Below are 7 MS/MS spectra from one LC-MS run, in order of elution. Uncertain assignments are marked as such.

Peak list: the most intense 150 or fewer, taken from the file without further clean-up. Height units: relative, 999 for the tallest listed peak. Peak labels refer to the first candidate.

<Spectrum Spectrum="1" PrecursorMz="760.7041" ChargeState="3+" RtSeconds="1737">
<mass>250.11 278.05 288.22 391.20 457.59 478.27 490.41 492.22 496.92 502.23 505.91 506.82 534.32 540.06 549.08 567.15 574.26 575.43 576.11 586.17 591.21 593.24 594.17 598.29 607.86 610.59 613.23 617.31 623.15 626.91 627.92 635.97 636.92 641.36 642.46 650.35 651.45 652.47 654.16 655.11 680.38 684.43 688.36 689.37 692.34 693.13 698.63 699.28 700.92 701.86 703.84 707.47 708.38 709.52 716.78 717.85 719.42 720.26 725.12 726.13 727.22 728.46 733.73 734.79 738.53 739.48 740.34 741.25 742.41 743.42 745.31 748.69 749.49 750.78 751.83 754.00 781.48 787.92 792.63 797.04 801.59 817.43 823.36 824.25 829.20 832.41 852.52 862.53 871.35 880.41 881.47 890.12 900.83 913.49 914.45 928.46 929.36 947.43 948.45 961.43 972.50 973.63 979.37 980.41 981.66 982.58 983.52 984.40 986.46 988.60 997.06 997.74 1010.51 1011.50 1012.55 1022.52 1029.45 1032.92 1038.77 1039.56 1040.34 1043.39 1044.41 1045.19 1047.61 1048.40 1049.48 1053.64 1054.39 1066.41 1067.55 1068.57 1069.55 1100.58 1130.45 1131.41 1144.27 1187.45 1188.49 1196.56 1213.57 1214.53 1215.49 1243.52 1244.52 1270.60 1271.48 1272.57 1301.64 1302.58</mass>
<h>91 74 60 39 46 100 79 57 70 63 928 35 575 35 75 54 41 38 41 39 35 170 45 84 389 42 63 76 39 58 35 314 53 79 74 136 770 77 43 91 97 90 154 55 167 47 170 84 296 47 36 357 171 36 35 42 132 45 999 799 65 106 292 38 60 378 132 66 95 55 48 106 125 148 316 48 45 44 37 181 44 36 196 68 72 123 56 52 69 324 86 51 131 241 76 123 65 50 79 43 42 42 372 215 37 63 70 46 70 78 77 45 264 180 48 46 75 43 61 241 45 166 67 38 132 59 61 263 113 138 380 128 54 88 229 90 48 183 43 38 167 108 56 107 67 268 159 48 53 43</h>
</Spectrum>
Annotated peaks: y2 at 288.22, y4 at 502.23, y5 at 617.31, y6 at 688.36, y8 at 913.49, y9 at 1010.51, y9++ at 505.91, y10 at 1067.55, y11++ at 607.86, y12 at 1301.64, y12++ at 651.45, y13++ at 700.92, y20++ at 1047.61, b6 at 567.15, b7 at 680.38, b9 at 880.41, b10 at 979.37, b11 at 1066.41, b12 at 1213.57, b13 at 1270.60, b13++ at 635.97, b14++ at 684.43, b16++ at 797.04, b17++ at 832.41, b19++ at 947.43, b21++ at 1053.64, b12-H2O++ at 598.29, b17-H2O++ at 823.36, y6 isotope at 689.37, b9 isotope at 881.47, y8 isotope at 914.45, b10 isotope at 980.41, y9 isotope at 1011.50, y10 isotope at 1068.57, b13 isotope at 1271.48, y12 isotope at 1302.58
Best match: DAN[Deamidated]GAHITVVSM[Oxidation]GPPQADDVLR 90%
Intensity explained: 39%
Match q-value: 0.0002
From protein: Electron transfer flavoprotein small subunit (B2M23_01175, A0AAC9W1U6)
Precursor neutral mass: 2279.090 Da

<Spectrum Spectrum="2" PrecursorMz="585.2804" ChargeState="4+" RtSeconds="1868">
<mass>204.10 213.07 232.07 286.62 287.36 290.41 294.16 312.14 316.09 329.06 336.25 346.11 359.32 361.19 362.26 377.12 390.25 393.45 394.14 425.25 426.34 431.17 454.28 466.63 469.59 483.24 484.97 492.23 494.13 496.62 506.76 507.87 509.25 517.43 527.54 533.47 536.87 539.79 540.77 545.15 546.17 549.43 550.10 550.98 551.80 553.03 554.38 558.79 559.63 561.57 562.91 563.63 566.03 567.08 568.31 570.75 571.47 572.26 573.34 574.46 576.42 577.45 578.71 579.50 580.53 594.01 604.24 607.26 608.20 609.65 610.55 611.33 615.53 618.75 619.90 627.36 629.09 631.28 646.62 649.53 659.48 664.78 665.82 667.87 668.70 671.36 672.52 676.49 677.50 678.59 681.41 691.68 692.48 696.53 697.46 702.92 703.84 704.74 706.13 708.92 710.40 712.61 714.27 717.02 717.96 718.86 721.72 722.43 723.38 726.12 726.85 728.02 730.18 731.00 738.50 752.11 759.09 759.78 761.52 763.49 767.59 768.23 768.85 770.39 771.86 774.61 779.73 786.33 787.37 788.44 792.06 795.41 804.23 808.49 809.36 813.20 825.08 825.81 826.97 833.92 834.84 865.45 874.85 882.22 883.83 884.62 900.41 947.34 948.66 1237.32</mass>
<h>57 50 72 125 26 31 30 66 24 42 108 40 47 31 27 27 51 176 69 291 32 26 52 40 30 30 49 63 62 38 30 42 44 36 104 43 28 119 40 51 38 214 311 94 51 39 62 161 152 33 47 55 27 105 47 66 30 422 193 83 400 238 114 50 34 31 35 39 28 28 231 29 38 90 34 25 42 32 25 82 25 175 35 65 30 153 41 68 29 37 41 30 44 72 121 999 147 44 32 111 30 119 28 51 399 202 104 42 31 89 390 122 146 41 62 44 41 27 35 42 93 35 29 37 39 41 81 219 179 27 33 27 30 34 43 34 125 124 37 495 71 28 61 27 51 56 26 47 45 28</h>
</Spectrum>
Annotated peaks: y2 at 312.14, y3 at 425.25, y4 at 572.26, y4++ at 286.62, y5 at 671.36, y5++ at 336.25, y6 at 786.33, y13+++ at 539.79, y17+++ at 702.92, b2 at 232.07, b3 at 346.11, b4 at 509.25, b10++ at 618.75, b12++ at 726.85, b14++ at 833.92, b12-H2O++ at 717.96, b14-H2O++ at 825.08, y15+++ or b10-NH3++ at 610.55, b18+++ or y12-H2O++ at 721.72, y3 isotope at 426.34, y4 isotope at 573.34, y5 isotope at 672.52
Best match: C[Carbamidomethyl]ANYVLRDDEDTVDVFIHR selected as M+1 99%
Intensity explained: 37%
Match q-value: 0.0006
Precursor neutral mass: 2337.092 Da (M+1 peak)

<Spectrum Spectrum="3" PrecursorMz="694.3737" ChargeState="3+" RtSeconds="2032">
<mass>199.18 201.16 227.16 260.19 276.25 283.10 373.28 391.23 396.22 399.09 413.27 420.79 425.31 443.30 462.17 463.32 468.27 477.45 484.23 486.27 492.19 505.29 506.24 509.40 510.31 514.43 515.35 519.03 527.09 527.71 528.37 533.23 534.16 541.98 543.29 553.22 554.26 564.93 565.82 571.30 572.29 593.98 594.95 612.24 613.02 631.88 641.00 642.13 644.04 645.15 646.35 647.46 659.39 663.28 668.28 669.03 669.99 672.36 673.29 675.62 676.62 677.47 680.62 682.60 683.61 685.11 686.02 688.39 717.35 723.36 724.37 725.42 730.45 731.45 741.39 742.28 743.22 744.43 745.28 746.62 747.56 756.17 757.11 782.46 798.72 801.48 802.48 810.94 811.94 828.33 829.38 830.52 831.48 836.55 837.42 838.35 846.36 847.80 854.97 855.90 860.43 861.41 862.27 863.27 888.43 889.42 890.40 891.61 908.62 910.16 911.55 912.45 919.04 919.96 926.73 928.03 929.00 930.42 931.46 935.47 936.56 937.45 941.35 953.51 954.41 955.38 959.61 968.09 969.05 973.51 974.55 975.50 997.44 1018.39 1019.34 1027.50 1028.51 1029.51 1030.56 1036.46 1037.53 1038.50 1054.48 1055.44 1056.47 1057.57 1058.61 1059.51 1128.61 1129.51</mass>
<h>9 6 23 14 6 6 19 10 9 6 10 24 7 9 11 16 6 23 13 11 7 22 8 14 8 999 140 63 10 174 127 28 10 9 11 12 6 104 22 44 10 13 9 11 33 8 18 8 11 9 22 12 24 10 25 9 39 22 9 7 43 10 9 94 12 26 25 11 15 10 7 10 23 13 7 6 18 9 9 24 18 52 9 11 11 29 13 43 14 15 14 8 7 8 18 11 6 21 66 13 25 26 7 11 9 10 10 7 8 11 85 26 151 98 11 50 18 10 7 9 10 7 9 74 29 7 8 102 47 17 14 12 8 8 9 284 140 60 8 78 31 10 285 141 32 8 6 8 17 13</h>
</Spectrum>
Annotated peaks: y6 at 730.45, y7 at 801.48, y9 at 1027.50, y9++ at 514.43, y10++ at 564.93, y12++ at 669.99, y14++ at 756.17, y18++ at 928.03, b2 at 227.16, b6 at 571.30, b10 at 953.51, b10++ at 477.45, b11 at 1054.48, b11++ at 527.71, b17++ at 854.97, b18++ at 911.55, b19++ at 968.09, y18-H2O++ at 919.04, b7-H2O at 668.28, b11-H2O at 1036.46, b6 isotope at 572.29, y6 isotope at 731.45, y7 isotope at 802.48, b10 isotope at 954.41, y9 isotope at 1028.51, b11 isotope at 1055.44
Best match: IISEGAN[Deamidated]GPLTPEADEILIK 95%
Intensity explained: 59%
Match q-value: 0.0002
Precursor neutral mass: 2080.099 Da

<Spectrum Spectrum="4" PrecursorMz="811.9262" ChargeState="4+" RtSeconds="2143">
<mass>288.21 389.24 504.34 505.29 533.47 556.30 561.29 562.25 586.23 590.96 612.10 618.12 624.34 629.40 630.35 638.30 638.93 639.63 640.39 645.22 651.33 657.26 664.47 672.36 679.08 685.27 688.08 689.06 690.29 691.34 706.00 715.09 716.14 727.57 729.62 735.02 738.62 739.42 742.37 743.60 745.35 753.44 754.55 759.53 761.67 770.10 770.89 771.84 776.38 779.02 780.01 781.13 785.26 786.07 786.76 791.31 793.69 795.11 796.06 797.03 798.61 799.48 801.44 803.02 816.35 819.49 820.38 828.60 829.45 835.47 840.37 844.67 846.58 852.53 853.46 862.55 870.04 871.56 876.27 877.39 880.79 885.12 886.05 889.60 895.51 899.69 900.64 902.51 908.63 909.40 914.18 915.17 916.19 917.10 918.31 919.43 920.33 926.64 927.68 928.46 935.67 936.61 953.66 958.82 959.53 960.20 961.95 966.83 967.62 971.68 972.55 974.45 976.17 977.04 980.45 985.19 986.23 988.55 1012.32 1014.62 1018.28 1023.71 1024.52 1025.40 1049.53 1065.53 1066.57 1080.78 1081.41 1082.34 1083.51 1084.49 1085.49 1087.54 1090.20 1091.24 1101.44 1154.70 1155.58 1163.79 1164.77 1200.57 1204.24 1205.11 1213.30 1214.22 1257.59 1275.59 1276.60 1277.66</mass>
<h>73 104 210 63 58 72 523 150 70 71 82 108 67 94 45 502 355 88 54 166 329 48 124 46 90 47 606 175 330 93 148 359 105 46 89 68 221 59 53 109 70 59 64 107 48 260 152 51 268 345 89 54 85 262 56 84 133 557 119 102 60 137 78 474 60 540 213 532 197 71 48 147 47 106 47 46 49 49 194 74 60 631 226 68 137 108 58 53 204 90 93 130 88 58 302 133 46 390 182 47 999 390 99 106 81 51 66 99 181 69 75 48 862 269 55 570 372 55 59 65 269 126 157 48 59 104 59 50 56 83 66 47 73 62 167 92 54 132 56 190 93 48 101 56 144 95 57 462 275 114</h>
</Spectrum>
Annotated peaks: y2 at 288.21, y3 at 389.24, y4 at 504.34, y5 at 561.29, y6 at 690.29, y7 at 819.49, y8 at 918.31, y9 at 1065.53, y11 at 1275.59, y11++ at 638.30, y14++ at 795.11, y17++ at 908.63, y19++ at 1023.71, b9 at 816.35, b12 at 1085.49, b14++ at 664.47, b15++ at 715.09, b16++ at 743.60, b17++ at 779.02, b18++ at 828.60, b19++ at 885.12, b20++ at 935.67, b21++ at 985.19, b23++ at 1090.20, b24++ at 1163.79, b25++ at 1213.30, y11-H2O at 1257.59, b20-H2O++ at 926.64, b21-H2O++ at 976.17, b8 or y12++ at 688.08, y4 isotope at 505.29, y5 isotope at 562.25, y6 isotope at 691.34, y7 isotope at 820.38, y8 isotope at 919.43, y9 isotope at 1066.57, y11 isotope at 1276.60
Best match: GDTATGANKPATLETGAVITVPLFVEEGDTIR selected as M+1 99%
Intensity explained: 48%
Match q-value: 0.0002
From protein: Elongation factor P (efp, A0AAC9QU78)
Precursor neutral mass: 3243.676 Da (M+1 peak)

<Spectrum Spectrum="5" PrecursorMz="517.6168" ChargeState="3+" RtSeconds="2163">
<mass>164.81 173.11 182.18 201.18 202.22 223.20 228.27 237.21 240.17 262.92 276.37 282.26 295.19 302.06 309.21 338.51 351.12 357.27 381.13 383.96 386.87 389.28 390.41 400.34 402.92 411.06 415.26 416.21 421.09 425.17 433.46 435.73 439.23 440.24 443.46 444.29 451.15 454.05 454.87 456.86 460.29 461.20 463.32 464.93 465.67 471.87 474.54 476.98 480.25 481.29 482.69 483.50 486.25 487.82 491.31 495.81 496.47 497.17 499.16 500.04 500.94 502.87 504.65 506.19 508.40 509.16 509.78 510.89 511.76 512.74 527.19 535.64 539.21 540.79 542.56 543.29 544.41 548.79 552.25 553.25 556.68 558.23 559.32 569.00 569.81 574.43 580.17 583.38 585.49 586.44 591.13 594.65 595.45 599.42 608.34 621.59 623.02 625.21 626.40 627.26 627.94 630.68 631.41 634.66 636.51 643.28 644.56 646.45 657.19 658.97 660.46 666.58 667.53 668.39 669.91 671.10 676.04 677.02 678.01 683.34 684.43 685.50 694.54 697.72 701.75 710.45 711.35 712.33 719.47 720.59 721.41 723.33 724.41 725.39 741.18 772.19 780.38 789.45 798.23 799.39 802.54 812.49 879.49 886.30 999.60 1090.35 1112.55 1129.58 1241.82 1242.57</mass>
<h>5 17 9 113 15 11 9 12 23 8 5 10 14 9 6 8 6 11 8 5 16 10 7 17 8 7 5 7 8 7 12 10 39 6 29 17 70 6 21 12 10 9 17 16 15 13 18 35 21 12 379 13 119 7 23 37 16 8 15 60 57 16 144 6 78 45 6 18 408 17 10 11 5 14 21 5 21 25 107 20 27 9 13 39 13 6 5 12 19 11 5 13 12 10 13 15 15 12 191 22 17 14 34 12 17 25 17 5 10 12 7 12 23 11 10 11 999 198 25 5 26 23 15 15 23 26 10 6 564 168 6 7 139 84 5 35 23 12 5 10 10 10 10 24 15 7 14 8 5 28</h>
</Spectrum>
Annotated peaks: y3 at 439.23, y4 at 552.25, y6 at 780.38, y7++ at 454.87, y8++ at 504.65, y9++ at 569.00, y10++ at 626.40, y11++ at 676.04, y12++ at 719.47, b2 at 201.18, b5 at 544.41, b6 at 643.28, b8 at 886.30, y12-H2O++ at 710.45, b9-H2O++ at 491.31, precursor-H2O+++ at 511.76, y3 isotope at 440.24, y4 isotope at 553.25
Best match: LSVN[Deamidated]EVKDILEKY 95%
Intensity explained: 49%
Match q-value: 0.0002
Precursor neutral mass: 1549.829 Da

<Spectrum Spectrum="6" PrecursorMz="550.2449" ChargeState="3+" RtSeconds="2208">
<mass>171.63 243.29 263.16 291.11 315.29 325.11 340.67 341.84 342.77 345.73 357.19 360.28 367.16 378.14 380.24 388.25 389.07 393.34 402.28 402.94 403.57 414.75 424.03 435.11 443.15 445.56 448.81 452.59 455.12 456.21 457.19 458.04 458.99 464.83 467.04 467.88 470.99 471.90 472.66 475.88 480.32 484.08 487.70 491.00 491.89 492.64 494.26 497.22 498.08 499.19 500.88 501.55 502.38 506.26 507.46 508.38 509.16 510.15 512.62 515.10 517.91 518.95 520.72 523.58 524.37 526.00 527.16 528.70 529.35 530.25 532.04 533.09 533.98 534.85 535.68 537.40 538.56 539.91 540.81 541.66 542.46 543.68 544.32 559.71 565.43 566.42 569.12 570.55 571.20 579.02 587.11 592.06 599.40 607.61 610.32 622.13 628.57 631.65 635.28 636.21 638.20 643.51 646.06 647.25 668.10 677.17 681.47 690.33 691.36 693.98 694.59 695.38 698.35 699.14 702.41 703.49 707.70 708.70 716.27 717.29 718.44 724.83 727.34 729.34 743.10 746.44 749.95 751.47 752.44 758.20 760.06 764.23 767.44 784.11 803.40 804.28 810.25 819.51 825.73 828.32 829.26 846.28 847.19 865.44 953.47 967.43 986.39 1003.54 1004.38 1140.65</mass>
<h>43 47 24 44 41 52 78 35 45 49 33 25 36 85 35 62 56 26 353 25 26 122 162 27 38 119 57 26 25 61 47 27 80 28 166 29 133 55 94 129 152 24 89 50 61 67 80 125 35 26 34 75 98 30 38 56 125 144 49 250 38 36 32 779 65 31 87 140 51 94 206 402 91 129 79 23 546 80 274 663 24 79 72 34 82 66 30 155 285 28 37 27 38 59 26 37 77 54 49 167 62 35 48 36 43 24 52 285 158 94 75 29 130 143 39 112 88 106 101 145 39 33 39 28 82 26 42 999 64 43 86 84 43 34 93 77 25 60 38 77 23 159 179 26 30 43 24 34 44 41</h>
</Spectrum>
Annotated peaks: y2 at 263.16, y3 at 378.14, y4 at 509.16, y6 at 717.29, y7 at 846.28, y7++ at 424.03, y8++ at 480.32, y12++ at 703.49, b3 at 357.19, b4 at 456.21, b5 at 527.16, b6 at 690.33, b7 at 803.40, b7++ at 402.28, b8++ at 467.04, b9 at 1003.54, b9++ at 502.38, b10 at 1140.65, b10++ at 571.20, b11++ at 636.21, b12++ at 693.98, b13++ at 751.47, y6-H2O at 699.14, b5-NH3 at 510.15, b6 isotope at 691.36, y6 isotope at 718.44
Best match: NEIVAYIEAHMN[Deamidated]DE 95%
Intensity explained: 30%
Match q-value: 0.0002
Precursor neutral mass: 1647.713 Da

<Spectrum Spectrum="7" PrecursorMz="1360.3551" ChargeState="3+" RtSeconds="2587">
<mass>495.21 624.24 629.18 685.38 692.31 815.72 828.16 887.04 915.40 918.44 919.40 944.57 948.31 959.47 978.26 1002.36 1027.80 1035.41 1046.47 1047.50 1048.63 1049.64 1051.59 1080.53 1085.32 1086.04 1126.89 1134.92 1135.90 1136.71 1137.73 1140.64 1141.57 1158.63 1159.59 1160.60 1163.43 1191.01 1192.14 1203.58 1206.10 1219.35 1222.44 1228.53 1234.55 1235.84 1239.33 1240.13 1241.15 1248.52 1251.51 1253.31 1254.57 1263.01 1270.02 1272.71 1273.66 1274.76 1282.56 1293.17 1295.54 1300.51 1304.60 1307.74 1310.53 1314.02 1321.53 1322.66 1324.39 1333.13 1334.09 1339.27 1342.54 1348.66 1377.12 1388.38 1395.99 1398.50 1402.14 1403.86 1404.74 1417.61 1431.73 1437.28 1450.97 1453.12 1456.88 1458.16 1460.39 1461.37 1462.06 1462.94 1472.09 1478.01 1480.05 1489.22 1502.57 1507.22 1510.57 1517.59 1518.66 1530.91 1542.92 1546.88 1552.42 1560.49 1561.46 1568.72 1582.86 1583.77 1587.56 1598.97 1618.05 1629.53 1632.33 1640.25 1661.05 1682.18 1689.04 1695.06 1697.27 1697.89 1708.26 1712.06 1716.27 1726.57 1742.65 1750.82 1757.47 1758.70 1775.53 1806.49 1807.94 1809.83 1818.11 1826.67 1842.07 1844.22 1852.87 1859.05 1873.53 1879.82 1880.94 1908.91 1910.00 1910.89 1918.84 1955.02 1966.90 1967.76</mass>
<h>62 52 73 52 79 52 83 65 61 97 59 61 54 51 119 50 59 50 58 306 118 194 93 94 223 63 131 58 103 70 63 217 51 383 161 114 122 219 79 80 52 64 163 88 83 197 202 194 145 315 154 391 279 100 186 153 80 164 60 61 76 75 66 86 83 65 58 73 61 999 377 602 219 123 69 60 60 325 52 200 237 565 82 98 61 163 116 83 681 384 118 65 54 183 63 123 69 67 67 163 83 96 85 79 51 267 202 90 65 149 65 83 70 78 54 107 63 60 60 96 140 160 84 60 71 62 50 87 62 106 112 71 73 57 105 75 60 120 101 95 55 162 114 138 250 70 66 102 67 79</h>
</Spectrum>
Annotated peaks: y9 at 918.44, y10 at 1049.64, y13 at 1348.66, y15 at 1582.86, y16 at 1697.89, y22++ at 1085.32, y29++ at 1460.39, y31++ at 1560.49, b10 at 1158.63, b11 at 1272.71, b14 at 1583.77, b24++ at 1248.52, b28++ at 1458.16, b36++ at 1852.87, y17-H2O at 1750.82, y18-NH3 at 1879.82, y21-H2O++ at 1047.50, b10-H2O at 1140.64, b11-H2O at 1254.57, b25-H2O++ at 1274.76, y24++ or b23++ at 1191.01, b17 or y37-H2O++ at 1908.91, y9 isotope at 919.40, b10 isotope at 1159.59, b11 isotope at 1273.66, y18-NH3 isotope at 1880.94
Best match: EITPEQFLSINPDVIIVGGTGQADAYDALMSDASLANLK selected as M+2 75%; EITPEQFLSINPDVIIVGGTGQ[Deamidated]ADAYDALMSDASLANLK selected as M+1 10%
Precursor neutral mass: 4078.043 Da (M+2 peak)

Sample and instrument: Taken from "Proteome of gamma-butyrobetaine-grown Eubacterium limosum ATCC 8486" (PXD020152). organism=Eubacterium limosum. The sample: strain: ATCC 8486; genome: CP019962.1; material: cells; treatment: gamma-butyrobetaine as growth substrate; dose: 50 mM; medium: defined anaerobic low salt medium. Protease used: trypsin. MS instrument: Orbitrap Fusion. Expect fragment mass errors of up to 0.5 m/z.